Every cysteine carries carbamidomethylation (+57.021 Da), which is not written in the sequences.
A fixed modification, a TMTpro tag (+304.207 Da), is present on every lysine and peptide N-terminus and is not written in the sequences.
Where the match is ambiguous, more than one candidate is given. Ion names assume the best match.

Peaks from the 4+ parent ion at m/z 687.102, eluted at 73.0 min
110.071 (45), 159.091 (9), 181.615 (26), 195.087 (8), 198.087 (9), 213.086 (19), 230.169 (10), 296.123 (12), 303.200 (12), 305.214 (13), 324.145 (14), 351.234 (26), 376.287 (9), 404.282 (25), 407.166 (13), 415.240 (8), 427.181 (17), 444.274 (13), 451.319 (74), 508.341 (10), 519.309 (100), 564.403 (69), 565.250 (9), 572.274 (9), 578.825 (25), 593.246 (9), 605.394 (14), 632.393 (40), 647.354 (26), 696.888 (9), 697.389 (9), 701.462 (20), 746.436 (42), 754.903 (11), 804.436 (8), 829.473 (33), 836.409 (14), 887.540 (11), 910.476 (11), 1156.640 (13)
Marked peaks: b2 519.309, y1 451.319, y2 564.403, Imm-H 110.071, b4 746.436, b3 632.393, b5-H3PO4 829.473, y8(2+) 647.354, y3(2+) 351.234, y7(2+) 578.825, b1 404.282, y3 701.462, int. PD 213.086, int. PDVD 427.181, int. WH 324.145, intact tag 305.214, int. HGPD 407.166, y4(2+) 444.274, y7 1156.640, y4 887.540, a1 376.287, Imm-W 159.091, y9(2+) 13C 697.389, y9(2+) 696.888, int. HG 195.087
Candidate: VDINT[Phospho]PDVDVHGPDWHLK
How sure: high, 99%
Molecular formula: C108[13C]14H188N27[15N]4O38P | Calculated mass: 2744.3820 Da | Matched intensity: 80% | Bonds covered: 11 of 17 | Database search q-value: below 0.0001 | Protein match: Neuroblast differentiation-associated protein AHNAK (AHNAK, Q09666) | Organism: Homo sapiens

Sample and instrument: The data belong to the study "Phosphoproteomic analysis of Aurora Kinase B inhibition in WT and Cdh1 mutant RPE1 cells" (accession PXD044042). Sample source (organism): Homo sapiens. Conditions of this sample: strain: RPE1; material: cells; tmt mix: wild type and Cdh1 mutant, barasertib and untreated. The proteins had been digested by trypsin. Peptides were fragmented with HCD and the spectra were recorded on Orbitrap Eclipse.